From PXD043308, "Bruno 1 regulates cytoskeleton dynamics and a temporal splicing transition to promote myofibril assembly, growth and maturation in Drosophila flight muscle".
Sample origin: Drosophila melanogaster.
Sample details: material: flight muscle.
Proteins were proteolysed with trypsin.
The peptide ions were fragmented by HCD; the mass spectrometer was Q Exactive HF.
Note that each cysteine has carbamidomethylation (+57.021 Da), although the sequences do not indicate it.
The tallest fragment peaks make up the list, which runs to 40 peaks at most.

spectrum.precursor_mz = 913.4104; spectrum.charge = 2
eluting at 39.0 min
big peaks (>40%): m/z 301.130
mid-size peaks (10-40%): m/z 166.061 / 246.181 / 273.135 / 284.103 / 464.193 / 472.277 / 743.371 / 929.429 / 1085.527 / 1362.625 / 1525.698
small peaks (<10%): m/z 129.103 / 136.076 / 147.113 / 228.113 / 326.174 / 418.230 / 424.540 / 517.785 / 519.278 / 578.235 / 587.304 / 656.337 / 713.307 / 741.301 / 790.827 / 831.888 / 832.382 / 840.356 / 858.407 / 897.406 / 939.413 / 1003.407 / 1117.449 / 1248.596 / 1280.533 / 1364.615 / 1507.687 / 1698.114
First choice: YHYNYGVADSHTGDVK
Estimated probability: 99%
Chemical formula: C81H112N22O27
Calculated monoisotopic mass: 1824.8067 Da
Explained intensity: 73%
Bonds covered: 13 of 15
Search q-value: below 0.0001
Order not fixed by the main ion series: G6-V7, G13-D14
Peak assignments: 301.130 b2+, 464.193 b3+, 1525.698 y14+, 273.135 a2+, 743.371 y7+, 929.429 y9+, 1085.527 y11+, 1362.625 y13+, 246.181 y2+, 519.278 y5+, 1248.596 y12+, 578.235 b4+, 741.301 b5+, 858.407 y8+, 713.307 a5+, 1507.687 y14-H2O+, 840.356 b15++, 129.103 y1-H2O+, 147.113 y1+, 418.230 y4+, 136.076 imm Y, 656.337 y6+, 790.827 b14++, 831.888 y15++